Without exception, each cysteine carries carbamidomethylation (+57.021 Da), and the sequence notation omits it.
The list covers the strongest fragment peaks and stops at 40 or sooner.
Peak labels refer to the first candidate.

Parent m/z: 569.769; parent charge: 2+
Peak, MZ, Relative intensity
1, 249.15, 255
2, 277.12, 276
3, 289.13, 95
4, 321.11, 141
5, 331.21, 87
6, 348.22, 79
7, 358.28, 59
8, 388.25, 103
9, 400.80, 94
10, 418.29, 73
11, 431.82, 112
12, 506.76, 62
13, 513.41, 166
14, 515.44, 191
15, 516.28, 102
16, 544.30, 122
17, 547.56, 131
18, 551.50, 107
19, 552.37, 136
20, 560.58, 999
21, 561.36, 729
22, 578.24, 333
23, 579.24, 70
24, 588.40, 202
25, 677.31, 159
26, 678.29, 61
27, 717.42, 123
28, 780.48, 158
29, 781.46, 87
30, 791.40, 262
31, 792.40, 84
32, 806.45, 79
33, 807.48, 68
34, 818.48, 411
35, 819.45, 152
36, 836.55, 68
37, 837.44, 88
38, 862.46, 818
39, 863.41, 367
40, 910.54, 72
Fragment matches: 249.15 = a2, 277.12 = b2, 348.22 = b3, 418.29 = y3, 431.82 = y7++, 513.41 = y8++, 544.30 = b5-NH3, 560.58 = precursor-H2O++, 578.24 = y4, 579.24 = y4 isotope, 677.31 = y5, 678.29 = y5 isotope, 791.40 = y6, 792.40 = y6 isotope, 862.46 = y7, 863.41 = y7 isotope
Leading candidate: IYANVCNER (confidence 99%)
Mods: only the fixed ones
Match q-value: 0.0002
Measured neutral mass: 1137.523 Da
Order not fixed by the main ion series: N7-R9

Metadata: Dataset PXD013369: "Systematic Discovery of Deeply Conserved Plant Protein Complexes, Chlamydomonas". Sampled organism(s): Chlamydomonas reinhardtii. Recorded for this sample: run type: fraction series; strain: UTEX 2337 (cell wall-less); material: whole cells; extract: nuclear extract (CelLytic PN kit); method: size exclusion fractionation (BioSep-SEC-s4000), Orbitrap Fusion; fraction: 27. Proteolysis: trypsin. Low-resolution MS/MS; allow 0.5 m/z on fragment masses.